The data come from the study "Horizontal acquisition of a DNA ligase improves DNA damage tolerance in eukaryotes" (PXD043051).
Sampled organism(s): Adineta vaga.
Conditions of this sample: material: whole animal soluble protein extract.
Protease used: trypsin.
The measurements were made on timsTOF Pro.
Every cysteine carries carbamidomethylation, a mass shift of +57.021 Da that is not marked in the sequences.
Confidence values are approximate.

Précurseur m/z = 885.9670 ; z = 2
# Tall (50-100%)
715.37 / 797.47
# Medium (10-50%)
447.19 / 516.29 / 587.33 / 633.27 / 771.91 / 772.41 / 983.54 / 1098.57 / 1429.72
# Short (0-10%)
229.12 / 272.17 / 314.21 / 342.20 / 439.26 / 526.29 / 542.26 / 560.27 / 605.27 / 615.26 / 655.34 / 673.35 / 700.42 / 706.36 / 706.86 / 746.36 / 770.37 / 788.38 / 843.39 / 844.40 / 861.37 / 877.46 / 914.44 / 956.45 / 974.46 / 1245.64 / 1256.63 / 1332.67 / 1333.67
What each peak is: 229.12 b2, 272.17 y2, 314.21 a3, 342.20 b3, 439.26 b4, 447.19 int. PSFD, 516.29 y4, 526.29 b5, 587.33 y5, 633.27 int. PSFDW, 655.34 b6-H2O, 673.35 b6, 700.42 y6, 706.36 y12-H2O++, 706.86 y12-H2O++ isotope, 715.37 y12++, 770.37 b7-H2O, 771.91 y13++, 772.41 y13++ isotope, 788.38 b7, 797.47 y7, 877.46 precursor-NH3++, 956.45 b8-H2O, 974.46 b8, 983.54 y8, 1098.57 y9, 1245.64 y10, 1332.67 y11, 1333.67 y11 isotope, 1429.72 y12
Peptide: LDIPSFDWPIAPFPR
P(correct): 65%
Also possible: IDIPSFDWPIAPFPR 35%
Leucine and isoleucine cannot be told apart here.
Neutral mass: 1769.919 Da